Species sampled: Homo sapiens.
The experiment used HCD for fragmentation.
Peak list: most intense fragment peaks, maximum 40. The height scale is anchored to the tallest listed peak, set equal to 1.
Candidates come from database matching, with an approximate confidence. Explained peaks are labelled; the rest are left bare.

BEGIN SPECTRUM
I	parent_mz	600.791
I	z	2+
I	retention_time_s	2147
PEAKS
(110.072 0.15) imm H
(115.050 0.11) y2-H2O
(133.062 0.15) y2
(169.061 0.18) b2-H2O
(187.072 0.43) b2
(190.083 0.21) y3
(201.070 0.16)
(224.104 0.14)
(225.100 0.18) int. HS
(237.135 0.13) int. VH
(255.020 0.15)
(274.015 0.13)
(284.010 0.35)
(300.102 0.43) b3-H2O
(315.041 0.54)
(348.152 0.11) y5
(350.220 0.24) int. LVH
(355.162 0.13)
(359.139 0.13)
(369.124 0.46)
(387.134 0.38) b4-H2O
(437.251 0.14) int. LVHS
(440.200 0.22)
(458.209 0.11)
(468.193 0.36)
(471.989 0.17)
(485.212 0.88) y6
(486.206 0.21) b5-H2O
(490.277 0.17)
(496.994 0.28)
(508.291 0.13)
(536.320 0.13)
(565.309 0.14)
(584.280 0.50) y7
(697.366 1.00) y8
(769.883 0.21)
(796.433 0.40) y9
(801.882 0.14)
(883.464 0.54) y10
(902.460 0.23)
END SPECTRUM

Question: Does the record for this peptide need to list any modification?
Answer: None.

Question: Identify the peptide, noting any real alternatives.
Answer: EGMSVLVHSAGGG [99%]